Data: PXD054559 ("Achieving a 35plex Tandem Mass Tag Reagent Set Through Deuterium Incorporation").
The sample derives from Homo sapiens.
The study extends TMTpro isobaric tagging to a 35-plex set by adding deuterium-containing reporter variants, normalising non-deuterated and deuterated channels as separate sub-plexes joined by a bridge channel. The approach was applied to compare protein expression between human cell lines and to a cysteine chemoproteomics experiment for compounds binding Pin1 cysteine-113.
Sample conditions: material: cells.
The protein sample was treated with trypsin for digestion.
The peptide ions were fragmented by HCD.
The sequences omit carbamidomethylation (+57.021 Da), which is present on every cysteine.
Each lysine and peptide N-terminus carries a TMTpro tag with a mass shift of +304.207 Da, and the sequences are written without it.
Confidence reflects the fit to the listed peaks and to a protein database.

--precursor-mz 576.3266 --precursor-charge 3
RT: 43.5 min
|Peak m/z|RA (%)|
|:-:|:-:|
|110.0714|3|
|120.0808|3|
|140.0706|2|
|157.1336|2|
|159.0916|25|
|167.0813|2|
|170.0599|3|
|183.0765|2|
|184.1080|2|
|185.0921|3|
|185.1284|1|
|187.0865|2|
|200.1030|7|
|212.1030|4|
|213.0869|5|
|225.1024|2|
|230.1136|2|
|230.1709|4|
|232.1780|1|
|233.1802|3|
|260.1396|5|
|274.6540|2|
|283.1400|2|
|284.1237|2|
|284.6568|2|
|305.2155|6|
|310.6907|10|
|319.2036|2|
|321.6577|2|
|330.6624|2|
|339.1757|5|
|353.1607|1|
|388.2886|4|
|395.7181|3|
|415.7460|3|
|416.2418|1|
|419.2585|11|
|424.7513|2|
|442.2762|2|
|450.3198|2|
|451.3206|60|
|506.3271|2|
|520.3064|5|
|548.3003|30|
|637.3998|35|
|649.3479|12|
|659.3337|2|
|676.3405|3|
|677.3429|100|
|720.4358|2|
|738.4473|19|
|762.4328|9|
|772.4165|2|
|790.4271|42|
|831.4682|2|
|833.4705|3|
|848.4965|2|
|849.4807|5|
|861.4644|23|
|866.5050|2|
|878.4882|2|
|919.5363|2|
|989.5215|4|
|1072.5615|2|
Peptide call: NEELAQTWK
Certainty: confident
Mods: only the fixed ones | Calculated mass: 1725.9547 Da | Precursor mass error: +1.9 ppm | Explained intensity: 84% | Source protein: Nuclear protein localization protein 4 homolog (NPLOC4, Q8TAT6) | Organism: Homo sapiens | Neutral mass: 1725.958 Da | Stretches of unproven order: none
Ion assignments: 451.3206 (y1); 637.3998 (y2); 319.2036 (y2++); 738.4473 (y3); 866.5050 (y4); 419.2585 (b1); 548.3003 (b2); 677.3429 (b3); 790.4271 (b4); 861.4644 (b5); 989.5215 (b6); 310.6907 (y2-NH3++); 720.4358 (y3-H2O); 848.4965 (y4-H2O); 849.4807 (y4-NH3); 424.7513 (y4-H2O++); 919.5363 (y5-H2O); 659.3337 (b3-H2O); 772.4165 (b4-H2O); 1072.5615 (b7-H2O); 520.3064 (a2); 649.3479 (a3); 762.4328 (a4); 833.4705 (a5); 157.1336 (int LA-CO); 185.1284 (int LA); 200.1030 (int AQ); 212.1030 (int QT-H2O); 230.1136 (int QT); 159.0916 (imm. W); 305.2155 (cleaved tag)